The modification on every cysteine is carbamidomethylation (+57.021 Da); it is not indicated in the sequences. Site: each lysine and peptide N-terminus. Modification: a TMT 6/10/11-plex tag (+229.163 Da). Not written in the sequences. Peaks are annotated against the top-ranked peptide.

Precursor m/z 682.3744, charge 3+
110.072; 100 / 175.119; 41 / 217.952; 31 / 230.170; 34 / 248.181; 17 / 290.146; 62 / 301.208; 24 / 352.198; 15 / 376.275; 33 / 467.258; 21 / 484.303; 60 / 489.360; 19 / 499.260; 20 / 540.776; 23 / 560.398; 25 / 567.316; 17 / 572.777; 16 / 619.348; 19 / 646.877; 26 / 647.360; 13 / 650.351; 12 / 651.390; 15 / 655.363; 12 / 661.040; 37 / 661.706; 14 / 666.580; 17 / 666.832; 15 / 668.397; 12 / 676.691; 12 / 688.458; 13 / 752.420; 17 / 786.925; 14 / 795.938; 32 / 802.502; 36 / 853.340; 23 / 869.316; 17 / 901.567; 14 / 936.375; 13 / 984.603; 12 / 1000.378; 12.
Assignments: 376.275 [y1 +K], 489.360 [y2 +L], 560.398 [y3 +A], 688.458 [y4 +Q], 802.502 [y5 +N], 901.567 [y6 +V], 499.260 [b6^2+], 572.777 [b7^2+ +M[Oxidation]], 984.603 [y7-CH4SO], 668.397 [b4-CH4SO], 661.040 [precursor-CH4SO^3+], 676.691 [precursor-NH3^3+], 110.072 [imm H], 230.170 [tag ion]
Proposed sequence: M[Oxidation]VQQHQM[Oxidation]VNQALK (0.99)
PTMs: oxidation on M1 and oxidation on M7
Formula: C81[13C]8H151N23[15N]2O25S2
Precursor error: +2.5 ppm
Share of listed intensity explained: 40%
Cleavages seen: 7 of 12
Protein: BolA family member 3 (Bola3, A0ABK0LLV6)
Location: 164-176
Precursor neutral mass: 2044.101 Da
Order not fixed by the main ion series: M1-Q6

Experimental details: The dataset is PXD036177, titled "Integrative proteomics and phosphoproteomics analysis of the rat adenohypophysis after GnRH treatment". The biological source of the sample is Rattus norvegicus. Conditions of this sample: material: adenohypophysis; multiplexed conditions: negative control and GnRH (gonadorelin) treated. Cleavage enzyme: trypsin. Run on Q Exactive HF, fragmented with HCD.